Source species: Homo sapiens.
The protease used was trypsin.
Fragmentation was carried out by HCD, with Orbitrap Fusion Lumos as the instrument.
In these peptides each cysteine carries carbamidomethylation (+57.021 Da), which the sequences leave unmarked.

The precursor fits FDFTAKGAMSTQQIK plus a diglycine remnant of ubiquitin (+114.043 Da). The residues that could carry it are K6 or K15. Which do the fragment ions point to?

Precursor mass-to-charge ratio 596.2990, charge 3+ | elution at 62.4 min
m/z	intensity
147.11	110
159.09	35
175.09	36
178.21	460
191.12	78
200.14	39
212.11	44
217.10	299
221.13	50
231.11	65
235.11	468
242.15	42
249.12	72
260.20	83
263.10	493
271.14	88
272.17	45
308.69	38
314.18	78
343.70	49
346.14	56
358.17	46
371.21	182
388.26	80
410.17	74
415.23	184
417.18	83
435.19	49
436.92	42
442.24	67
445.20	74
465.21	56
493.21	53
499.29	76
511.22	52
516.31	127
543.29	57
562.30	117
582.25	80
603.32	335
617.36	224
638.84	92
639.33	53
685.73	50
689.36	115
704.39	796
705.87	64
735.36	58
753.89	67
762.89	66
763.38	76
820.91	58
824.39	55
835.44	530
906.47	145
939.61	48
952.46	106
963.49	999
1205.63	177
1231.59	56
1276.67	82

The modification lies on K6, hence FDFTAK[GG]GAMSTQQIK. On the basis of y6+ at 704.39, y7+ at 835.44 and y9+ at 963.49, the site that fits is K6, not K15.

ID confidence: 99%
Peak annotations: y1+ 147.11, y2+ 260.20, y3+ 388.26, y4+ 516.31, y5+ 617.36, y6+ 704.39, y7+ 835.44, y8+ 906.47, y9+ 963.49, y10+ 1205.63, y10++ 603.32, y11+ 1276.67, y11++ 638.84, y12++ 689.36, y13++ 762.89, b2+ 263.10, b3+ 410.17, b4+ 511.22, b5+ 582.25, b6+ 824.39, b8+ 952.46, y4-NH3+ 499.29, y6-H2O++ 343.70, y13-H2O++ 753.89, b4-H2O+ 493.21, a2+ 235.11, FT-CO internal 221.13, FT-H2O internal 231.11, QI internal 242.15, FT internal 249.12, AK[GG] internal 314.18, AK[GG]G internal 371.21, TAK[GG] internal 415.23, AK[GG]GA internal 442.24, STQQ internal 445.20, FTAK[GG] internal 562.30